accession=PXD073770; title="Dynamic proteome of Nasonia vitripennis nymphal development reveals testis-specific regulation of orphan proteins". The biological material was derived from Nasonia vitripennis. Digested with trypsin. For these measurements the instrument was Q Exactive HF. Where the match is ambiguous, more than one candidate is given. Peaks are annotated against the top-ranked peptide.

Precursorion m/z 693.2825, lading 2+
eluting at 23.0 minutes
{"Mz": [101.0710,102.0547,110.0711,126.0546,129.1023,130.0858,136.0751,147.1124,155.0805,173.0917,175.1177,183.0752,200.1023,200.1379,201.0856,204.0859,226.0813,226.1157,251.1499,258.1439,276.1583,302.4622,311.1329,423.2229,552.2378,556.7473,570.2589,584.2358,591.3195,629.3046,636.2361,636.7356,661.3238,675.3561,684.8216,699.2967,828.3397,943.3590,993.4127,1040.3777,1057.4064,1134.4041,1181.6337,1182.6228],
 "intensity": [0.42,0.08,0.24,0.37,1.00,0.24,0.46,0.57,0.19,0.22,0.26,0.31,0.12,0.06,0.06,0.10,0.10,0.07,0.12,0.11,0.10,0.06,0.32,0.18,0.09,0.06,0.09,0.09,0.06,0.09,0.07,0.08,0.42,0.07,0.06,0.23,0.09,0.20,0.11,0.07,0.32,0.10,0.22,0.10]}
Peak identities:
147.1124 → y1 +K
276.1583 → y2 +E
423.2229 → y3 +F
570.2589 → y4 +M(+15.99)
699.2967 → y5 +E
828.3397 → y6 +E
943.3590 → y7 +D
1057.4064 → y8 +N
201.0856 → b2 +EA
129.1023 → y1-H2O
130.0858 → y1-NH3
258.1439 → y2-H2O
552.2378 → y4-H2O
993.4127 → y8-CH4SO
1040.3777 → y8-NH3
584.2358 → y9-H2O++
183.0752 → b2-H2O
311.1329 → b3-H2O
102.0547 → a1
173.0917 → a2
200.1023 → internal AQ
101.0710 → Q immonium
Candidates, best first: {"EAQNDEEM(+15.99)FEK": "99%"}
Calculated monoisotopic mass: 1384.5453 Da; Bonds covered: 9 of 10; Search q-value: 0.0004; Organism: Nasonia vitripennis; Precursor neutral mass: 1384.550 Da